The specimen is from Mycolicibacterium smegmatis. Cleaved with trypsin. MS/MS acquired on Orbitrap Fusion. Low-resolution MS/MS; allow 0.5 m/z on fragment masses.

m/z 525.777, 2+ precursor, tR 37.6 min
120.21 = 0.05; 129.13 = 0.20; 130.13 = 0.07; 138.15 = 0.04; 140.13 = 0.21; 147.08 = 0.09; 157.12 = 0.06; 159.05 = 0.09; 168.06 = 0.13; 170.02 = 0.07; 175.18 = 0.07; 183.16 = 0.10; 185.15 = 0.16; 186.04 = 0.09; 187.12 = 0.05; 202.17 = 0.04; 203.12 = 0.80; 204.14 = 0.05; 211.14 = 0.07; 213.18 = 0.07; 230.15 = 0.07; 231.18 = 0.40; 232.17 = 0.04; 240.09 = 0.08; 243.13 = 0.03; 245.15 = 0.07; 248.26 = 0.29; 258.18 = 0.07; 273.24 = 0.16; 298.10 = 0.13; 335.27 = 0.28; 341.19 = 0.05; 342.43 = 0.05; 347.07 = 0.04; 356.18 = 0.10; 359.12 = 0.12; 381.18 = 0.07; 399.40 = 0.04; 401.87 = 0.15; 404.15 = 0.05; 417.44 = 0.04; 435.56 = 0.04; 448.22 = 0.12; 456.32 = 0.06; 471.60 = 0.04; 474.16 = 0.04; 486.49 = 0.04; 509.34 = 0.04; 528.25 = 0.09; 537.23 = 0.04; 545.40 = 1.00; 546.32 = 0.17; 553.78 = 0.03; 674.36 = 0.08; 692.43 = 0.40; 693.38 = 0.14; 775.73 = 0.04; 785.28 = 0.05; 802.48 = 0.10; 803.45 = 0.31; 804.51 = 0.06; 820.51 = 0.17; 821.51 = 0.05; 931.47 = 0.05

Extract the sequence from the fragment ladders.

With m/z 525.777 and charge 2+, the precursor has a neutral mass of 1049.539 Da.

Starting from water plus a proton (19.018), the y series reads from the C-terminus:
y1 147.08: +128.06 = K/Q
y2 248.26: +101.18 = T
y3 335.27: +87.01 = S
y4 448.22: +112.95 = L/I
y5 545.40: +97.18 = P
y6 692.43: +147.03 = F
y7 820.51: +128.08 = K/Q
Going from the last y ion to the whole peptide (MH+): 230.04 = possibly D + D, or E + T, or M + V

b fragments, read from the N-terminus, starting with one proton (1.007):
b2 231.18: +230.17 = possibly D + D, or E + T, or M + V
b3 359.12: +127.94 = K/Q
b(n) 803.45: +444.33 = an unread stretch
Gap between the last b ion and the whole peptide (MH+, less water): 229.09 = possibly D + N, or K/Q + T

From these steps alone: <230.17>(K/Q)FPLST(K/Q). L is written for L/I.

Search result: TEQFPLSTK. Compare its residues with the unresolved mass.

- TE: calculated 230.090, observed 230.17
Its calculated mass is 1049.539 Da, and the precursor gives 1049.539.

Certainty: almost certain
Annotated peaks:
m/z 120.21: immonium F
m/z 129.13: y_1-H2O
m/z 147.08: y_1
m/z 203.12: a_2
m/z 213.18: b_2-H2O
m/z 230.15: y_2-H2O
m/z 231.18: b_2
m/z 248.26: y_2
m/z 273.24: y_5 2+
m/z 335.27: y_3
m/z 341.19: b_3-H2O
m/z 359.12: b_3
m/z 401.87: y_7-H2O 2+
m/z 448.22: y_4
m/z 545.40: y_5
m/z 546.32: y_5 isotope
m/z 674.36: y_6-H2O
m/z 692.43: y_6
m/z 693.38: y_6 isotope
m/z 802.48: y_7-H2O
m/z 803.45: b_7
m/z 804.51: b_7 isotope
m/z 820.51: y_7
m/z 821.51: y_7 isotope
m/z 931.47: y_8-H2O